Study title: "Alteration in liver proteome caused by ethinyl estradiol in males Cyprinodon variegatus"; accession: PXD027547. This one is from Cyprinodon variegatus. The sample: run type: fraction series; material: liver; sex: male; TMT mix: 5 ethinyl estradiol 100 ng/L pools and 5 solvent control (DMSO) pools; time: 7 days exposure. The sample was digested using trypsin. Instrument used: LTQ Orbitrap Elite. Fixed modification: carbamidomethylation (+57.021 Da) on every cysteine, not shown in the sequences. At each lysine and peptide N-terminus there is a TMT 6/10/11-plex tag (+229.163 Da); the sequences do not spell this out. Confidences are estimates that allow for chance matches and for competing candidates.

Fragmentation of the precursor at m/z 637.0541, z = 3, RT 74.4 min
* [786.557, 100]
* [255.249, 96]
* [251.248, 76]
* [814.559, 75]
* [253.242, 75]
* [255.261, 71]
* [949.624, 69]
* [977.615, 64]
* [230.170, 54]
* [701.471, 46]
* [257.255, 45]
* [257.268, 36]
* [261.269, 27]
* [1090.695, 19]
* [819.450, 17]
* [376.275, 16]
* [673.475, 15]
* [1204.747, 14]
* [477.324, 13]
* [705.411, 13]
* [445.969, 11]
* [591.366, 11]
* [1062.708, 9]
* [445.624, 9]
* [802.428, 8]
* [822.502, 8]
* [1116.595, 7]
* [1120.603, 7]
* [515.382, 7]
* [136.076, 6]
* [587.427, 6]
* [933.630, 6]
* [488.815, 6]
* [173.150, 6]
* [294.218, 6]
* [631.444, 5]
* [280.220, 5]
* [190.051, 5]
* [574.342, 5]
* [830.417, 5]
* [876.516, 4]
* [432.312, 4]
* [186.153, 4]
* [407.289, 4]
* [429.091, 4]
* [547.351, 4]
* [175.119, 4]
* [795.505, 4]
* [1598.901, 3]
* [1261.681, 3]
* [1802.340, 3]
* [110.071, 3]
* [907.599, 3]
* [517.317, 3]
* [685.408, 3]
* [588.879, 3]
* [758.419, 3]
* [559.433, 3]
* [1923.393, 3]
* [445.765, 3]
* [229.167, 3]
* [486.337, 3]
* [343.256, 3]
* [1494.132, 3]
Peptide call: KNLYINNNTK (confident, 99%)
Mods: only the fixed ones | Mass error: +0.2 ppm | Explained intensity: 49% | From protein: Succinate--CoA ligase [ADP/GDP-forming] subunit alpha, mitochondrial (SUCLG1, A0A3Q2CYA6) | Observed mass: 1908.140 Da | Stretches of unproven order: none
Peak assignments: {"immonium Y": 136.076, "tag ion": 230.170, "b(1)^2": 294.218, "y(1)": 376.275, "y(2)": 477.324, "a(1)": 559.433, "y(3)-NH3": 574.342, "b(1)": 587.427, "y(3)": 591.366, "a(2)": 673.475, "b(2)": 701.471, "y(4)": 705.411, "a(3)": 786.557, "y(5)-NH3": 802.428, "b(3)": 814.559, "y(5)": 819.450, "a(4)": 949.624, "b(4)": 977.615, "a(5)": 1062.708, "b(5)": 1090.695, "b(6)": 1204.747}